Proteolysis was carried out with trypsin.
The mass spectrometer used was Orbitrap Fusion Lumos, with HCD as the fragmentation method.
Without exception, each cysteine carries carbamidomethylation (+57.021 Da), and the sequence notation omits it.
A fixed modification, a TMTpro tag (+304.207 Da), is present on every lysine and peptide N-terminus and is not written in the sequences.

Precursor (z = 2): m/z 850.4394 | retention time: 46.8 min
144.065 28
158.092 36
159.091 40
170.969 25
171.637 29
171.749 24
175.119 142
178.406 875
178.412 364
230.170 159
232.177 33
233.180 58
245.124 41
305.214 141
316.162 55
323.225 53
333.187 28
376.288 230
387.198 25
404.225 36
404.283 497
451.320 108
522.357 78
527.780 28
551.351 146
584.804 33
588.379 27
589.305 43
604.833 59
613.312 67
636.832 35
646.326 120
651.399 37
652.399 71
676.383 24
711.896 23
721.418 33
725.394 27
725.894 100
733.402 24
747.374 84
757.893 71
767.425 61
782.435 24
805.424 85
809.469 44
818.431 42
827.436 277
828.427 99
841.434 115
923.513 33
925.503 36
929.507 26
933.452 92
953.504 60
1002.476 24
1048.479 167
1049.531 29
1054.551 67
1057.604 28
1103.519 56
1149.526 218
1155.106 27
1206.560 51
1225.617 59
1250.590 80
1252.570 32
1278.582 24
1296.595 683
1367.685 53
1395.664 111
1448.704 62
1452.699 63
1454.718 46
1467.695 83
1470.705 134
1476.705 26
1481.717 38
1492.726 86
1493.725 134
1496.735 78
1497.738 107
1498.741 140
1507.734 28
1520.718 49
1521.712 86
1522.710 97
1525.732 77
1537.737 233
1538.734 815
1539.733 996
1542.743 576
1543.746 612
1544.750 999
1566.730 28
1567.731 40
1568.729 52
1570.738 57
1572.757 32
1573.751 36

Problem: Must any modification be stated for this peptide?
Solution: Yep: formylation on S4.

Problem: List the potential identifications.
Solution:
1. VFTS[+27.9949]WTGGGAAASR (probable)

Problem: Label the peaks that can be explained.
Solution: y13 (1296.595), b1 (404.283), a1 (376.288), y12 (1149.526), y11 (1048.479), b2 (551.351), y1 (175.119), intact tag (305.214), y8 (646.326), p-H2O++ (841.434), y10 (933.452), y9 (747.374), b3 (652.399), b6 (1054.551), b4 (767.425), b5 (953.504), b9 (1225.617), y3-NH3 (316.162), b11 (1367.685), y7 (589.305), y2-NH3 (245.124), imm W (159.091), y4 (404.225), y1-NH3 (158.092), a5 (925.503), y3 (333.187), y4-NH3 (387.198), y13-H2O (1278.582)

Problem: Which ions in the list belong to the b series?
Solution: b1, b2, b3, b4, b5, b6, b9 and b11.